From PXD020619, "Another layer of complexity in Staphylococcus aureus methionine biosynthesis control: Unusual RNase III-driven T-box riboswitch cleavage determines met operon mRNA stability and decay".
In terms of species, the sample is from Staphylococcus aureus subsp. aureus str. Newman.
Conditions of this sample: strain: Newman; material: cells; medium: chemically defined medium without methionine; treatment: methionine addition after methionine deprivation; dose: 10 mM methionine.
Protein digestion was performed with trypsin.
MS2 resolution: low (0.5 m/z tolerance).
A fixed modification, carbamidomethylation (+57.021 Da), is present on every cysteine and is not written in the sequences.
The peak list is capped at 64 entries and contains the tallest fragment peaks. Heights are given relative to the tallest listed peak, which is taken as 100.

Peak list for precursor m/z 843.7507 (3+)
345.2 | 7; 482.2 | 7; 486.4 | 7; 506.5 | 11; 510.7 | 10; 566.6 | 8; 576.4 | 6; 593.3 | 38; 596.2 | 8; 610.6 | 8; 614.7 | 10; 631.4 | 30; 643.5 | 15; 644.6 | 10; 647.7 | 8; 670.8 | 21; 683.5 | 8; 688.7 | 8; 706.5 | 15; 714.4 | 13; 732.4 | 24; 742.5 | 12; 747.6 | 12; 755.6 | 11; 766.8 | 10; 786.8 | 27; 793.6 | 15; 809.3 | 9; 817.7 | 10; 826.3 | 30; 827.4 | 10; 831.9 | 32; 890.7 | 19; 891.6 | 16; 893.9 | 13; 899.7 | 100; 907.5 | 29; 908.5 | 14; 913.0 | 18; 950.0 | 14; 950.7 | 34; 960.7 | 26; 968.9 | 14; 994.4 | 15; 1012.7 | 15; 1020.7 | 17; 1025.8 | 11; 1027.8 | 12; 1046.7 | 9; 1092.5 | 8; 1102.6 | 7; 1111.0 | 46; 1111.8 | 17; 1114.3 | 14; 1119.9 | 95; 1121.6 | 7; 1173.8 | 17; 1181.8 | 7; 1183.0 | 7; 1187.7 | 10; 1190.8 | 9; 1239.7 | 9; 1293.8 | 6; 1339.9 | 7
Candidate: MCPIETPEGPNIGLINSLSPYAR - near certain
Chemical formula: C110H177N29O35S2; Monoisotopic mass: 2528.2403 Da; Error: -4.0 ppm; Share of listed intensity explained: 53%; Bond coverage: 11 of 22; Source protein: DNA-directed RNA polymerase (rpoB, A0A222UB40); Residues: 44-66; Taxon: Staphylococcus aureus
Ion assignments:
506.5	y4+
576.4	y5-NH3+
593.3	y5+
596.2	y11++
631.4	b5+
670.8	b12++
706.5	y6+
714.4	b6-H2O+
732.4	b6+
755.6	b14++
786.8	y15++
793.6	y7+
899.7	y17++
907.5	y8+
908.5	y8+ 13C
950.0	y18++
968.9	b18++
1012.7	b19++
1020.7	y9+
1111.0	y21-H2O++
1119.9	y21++
1190.8	y11+
1339.9	b12+